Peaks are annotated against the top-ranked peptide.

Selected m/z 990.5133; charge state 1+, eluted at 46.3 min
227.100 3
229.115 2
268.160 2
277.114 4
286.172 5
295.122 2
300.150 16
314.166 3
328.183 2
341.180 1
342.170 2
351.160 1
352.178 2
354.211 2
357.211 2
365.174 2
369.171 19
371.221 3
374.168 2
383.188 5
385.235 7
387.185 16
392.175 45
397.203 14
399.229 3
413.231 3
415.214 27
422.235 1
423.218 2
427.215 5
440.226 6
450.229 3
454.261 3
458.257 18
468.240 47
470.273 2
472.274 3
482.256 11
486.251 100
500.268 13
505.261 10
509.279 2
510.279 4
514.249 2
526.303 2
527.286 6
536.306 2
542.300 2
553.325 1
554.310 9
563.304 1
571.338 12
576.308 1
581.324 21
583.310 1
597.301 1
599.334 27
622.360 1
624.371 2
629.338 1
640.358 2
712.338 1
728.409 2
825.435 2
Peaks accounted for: 295.122 is y2 +EF, 392.175 is y3 +P, 505.261 is y4 +I, 576.308 is y5 +A, 286.172 is b3 +SVV, 415.214 is b4 +E, 486.251 is b5 +A, 599.334 is b6 +I, 825.435 is b8 +PE, 277.114 is y2-H2O, 374.168 is y3-H2O, 397.203 is b4-H2O, 468.240 is b5-H2O, 581.324 is b6-H2O, 458.257 is a5, 571.338 is a6, 227.100 is PE internal, 229.115 is VE internal, 300.150 is VEA internal, 314.166 is EAI internal, 328.183 is VVE internal, 413.231 is VEAI internal
Plausible peptides: {"SVVEAIPEF": 0.99}
Mods: none
Chemical formula: C46H71N9O15
Mass error: -0.9 ppm
Intensity explained: 70%
Bonds covered: 6 of 8
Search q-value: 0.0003
Species: Homo sapiens
Observed mass: 989.506 Da

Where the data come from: Organism: Homo sapiens. Conditions of this sample: material: pleural effusion cells; clinical group: epithelioid malignant pleural mesothelioma; extract: HLA class I peptides (W6/32 immunoprecipitation). The peptides under study were measured in the absence of a protease digestion step. Recorded on Bruker Daltonics timsTOF series.